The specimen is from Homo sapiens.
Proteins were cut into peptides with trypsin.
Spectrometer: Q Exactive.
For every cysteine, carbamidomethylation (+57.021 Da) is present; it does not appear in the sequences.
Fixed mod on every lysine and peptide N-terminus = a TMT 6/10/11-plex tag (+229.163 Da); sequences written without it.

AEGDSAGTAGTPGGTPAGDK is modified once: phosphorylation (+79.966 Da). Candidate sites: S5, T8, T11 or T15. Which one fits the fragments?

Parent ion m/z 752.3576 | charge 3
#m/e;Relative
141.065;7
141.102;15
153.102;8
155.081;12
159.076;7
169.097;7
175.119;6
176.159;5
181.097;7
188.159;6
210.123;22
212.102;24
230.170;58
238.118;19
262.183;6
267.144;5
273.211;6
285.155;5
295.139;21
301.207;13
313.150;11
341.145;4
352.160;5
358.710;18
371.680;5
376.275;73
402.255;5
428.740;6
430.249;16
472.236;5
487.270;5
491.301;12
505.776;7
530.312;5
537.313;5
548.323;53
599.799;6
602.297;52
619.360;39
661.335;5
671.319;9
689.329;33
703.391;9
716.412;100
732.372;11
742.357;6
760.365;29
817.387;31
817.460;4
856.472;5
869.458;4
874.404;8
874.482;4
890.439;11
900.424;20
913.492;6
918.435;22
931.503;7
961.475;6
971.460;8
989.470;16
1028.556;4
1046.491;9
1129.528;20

With the modification on T11 there is a fit to b8 at 918.435, b9 at 989.470 and b10 at 1046.491; with it on T8 there is not. ion(s): y6 at 817.460, y7 at 874.482 and y8 at 931.503 | fits: T11 | does not fit: T15. Placement on T11 fits b5 at 689.329, b6 at 760.365 and b7 at 817.387; placement on S5 does not. Result: site T11, AEGDSAGTAGT[Phospho]PGGTPAGDK.

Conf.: confident, 99%
Explained peaks: 141.065 int SA-H2O, 141.102 int PA-CO, 155.081 int PG, 159.076 int SA, 169.097 int PA, 212.102 int PGG, 230.170 tag ion, 273.211 a1, 301.207 b1, 313.150 int PGGT, 341.145 int PAGD, 358.710 y5++, 376.275 y1, 402.255 a2, 428.740 y7-H2O++, 430.249 b2, 487.270 b3, 491.301 y2, 505.776 y9-H2O++, 530.312 y3-H2O, 548.323 y3, 602.297 b4, 619.360 y4, 661.335 a5, 671.319 b5-H2O, 689.329 b5, 716.412 y5, 732.372 a6, 742.357 b6-H2O, 760.365 b6, 817.387 b7, 817.460 y6, 856.472 y7-H2O, 874.482 y7, 890.439 a8, 900.424 b8-H2O, 913.492 y8-H2O, 918.435 b8, 931.503 y8, 961.475 a9, 971.460 b9-H2O, 989.470 b9, 1028.556 y9, 1046.491 b10, 1129.528 b11-H3PO4